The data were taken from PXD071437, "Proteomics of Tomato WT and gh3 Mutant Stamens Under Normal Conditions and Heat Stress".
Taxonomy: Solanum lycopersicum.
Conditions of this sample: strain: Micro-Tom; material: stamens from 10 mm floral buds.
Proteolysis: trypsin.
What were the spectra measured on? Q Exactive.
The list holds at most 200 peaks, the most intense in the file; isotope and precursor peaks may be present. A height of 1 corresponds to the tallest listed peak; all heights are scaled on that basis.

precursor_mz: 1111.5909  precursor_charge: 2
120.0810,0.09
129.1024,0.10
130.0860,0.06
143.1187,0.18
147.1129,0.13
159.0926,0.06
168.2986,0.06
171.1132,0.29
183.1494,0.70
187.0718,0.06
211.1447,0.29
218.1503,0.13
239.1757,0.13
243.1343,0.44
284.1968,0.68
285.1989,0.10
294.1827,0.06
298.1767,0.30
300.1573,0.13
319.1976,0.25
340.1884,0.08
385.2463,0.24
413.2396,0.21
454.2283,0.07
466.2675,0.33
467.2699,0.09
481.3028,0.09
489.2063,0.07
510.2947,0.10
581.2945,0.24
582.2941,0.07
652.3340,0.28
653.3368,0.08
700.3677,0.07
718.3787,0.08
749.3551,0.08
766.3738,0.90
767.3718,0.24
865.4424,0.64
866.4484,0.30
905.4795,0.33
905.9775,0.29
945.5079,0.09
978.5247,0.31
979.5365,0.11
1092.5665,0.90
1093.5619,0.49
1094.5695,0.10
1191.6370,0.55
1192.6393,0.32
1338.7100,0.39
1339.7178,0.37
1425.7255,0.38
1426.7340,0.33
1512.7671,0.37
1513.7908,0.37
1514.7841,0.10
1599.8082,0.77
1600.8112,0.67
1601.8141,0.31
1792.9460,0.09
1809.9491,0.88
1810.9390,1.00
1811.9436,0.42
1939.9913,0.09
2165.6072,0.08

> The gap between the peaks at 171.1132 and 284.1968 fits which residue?
The residue mass of leucine or isoleucine (L/I) is 113.0841, which matches the gap of 113.0836.

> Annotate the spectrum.
y1 +K = 147.11, y2 +A = 218.15, y3 +T = 319.20, y4 +F = 466.27, y5 +D = 581.29, y6 +A = 652.33, y7 +N = 766.37, y8 +V = 865.44, y9 +L = 978.52, y10 +N = 1092.57, y11 +V = 1191.64, y12 +F = 1338.71, y13 +S = 1425.73, y14 +S = 1512.77, y15 +S = 1599.81, y17 +PI = 1809.95, y17^2 = 905.48, b2 +GL = 171.11, b3 +I = 284.20, b4 +E = 413.24, b5 +P = 510.29, y1-H2O = 129.10, y1-NH3 = 130.09, y7-NH3 = 749.36, a2 = 143.12, a4 = 385.25, int PI-CO = 183.15, int AD = 187.07, int PI = 211.14, int IE = 243.13, int PIS = 298.18, int IEP = 340.19, immonium F = 120.08, b3+i = 285.20, y4+i = 467.27, y5+i = 582.29, y6+i = 653.34, y7+i = 767.37, y8+i = 866.45, y17^2+i = 905.98, y9+i = 979.54, y10+i = 1093.56, y10+2i = 1094.57, y11+i = 1192.64, y12+i = 1339.72, y13+i = 1426.73, y15+i = 1600.81, y15+2i = 1601.81, y17+i = 1810.94, y17+2i = 1811.94

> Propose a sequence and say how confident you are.
GLIEPISSSFVNLVNADFTAK [99%]

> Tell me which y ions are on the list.
y1, y2, y3, y4, y5, y6, y7, y8, y9, y10, y11, y12, y13, y14, y15 and y17.

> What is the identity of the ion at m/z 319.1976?
mz=319.1976; ion=y3; description=the last 3 residues (TAK), charge 1+

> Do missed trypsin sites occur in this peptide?
Zero.